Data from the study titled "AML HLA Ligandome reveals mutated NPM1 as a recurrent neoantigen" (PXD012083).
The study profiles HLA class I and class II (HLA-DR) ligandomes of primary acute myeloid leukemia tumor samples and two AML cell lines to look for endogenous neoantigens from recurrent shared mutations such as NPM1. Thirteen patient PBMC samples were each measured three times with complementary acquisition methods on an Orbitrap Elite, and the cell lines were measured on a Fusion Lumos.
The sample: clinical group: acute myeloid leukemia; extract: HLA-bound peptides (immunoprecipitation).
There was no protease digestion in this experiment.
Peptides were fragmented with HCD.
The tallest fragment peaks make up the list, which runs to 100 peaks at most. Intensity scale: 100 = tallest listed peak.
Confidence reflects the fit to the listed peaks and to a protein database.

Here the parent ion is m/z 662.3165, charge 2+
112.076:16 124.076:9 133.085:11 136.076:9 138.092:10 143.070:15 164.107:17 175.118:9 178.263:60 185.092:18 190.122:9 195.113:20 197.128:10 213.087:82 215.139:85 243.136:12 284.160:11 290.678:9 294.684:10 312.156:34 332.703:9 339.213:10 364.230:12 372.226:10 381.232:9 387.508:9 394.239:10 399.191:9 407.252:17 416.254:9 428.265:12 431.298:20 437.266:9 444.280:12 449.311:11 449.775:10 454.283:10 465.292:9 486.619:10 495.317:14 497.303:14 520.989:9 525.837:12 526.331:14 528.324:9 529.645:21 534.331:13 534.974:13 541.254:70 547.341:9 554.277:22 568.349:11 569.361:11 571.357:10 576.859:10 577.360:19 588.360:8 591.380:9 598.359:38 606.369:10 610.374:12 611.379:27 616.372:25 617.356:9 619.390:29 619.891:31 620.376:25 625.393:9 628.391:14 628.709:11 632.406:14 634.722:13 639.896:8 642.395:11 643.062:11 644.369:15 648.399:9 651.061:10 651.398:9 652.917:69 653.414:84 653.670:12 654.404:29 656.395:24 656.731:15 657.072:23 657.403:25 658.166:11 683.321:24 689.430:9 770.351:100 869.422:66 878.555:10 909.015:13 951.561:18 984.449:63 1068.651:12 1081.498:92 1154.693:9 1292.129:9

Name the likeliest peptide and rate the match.
ELPDVSEFMTR
Reliability: 99%

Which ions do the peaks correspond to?
y1+ = 175.118 | a2+ = 215.139 | b2+ = 243.136 | int. PDV = 312.156 | int. PDVS = 399.191 | y9++ = 541.254 | b5+ = 554.277 | y5+ = 683.321 | b7+ = 770.351 | y7+ = 869.422 | y8+ = 984.449 | y9+ = 1081.498

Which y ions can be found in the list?
y1, y5, y7, y8 and y9.